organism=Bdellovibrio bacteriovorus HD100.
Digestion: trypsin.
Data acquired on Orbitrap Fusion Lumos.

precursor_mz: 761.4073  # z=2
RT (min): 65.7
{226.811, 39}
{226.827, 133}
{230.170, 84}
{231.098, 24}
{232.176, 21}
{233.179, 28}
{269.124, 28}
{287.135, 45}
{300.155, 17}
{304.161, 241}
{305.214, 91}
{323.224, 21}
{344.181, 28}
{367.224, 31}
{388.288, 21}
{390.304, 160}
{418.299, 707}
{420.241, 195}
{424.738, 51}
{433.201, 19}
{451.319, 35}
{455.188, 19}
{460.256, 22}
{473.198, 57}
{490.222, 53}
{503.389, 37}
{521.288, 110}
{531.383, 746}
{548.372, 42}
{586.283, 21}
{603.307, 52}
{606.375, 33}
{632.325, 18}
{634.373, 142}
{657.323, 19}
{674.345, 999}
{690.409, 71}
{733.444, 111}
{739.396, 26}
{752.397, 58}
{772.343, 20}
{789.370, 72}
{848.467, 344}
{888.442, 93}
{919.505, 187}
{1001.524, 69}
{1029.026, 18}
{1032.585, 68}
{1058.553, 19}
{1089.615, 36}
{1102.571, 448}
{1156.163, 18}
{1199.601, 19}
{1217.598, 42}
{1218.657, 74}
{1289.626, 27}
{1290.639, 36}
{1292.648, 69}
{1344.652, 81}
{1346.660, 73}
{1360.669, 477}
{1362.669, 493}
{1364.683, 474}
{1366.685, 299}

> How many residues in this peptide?
Number of residues: 11.

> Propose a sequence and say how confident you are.
[TMTpro]-DTIVDALGEER, 0.99

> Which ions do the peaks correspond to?
y2-17 287.135, internal DAL 300.155, y2 304.161, cleaved tag 305.214, b1 420.241, y3 433.201, y4-17 473.198, y4 490.222, b2 521.288, y5-17 586.283, y5 603.307, a3 606.375, b3 634.373, y6-17 657.323, y6 674.345, b4 733.444, p-18^2 752.397, y7-17 772.343, y7 789.370, b5 848.467, y8 888.442, b6 919.505, y9 1001.524, b7 1032.585, b8 1089.615, y10 1102.571, b9 1218.657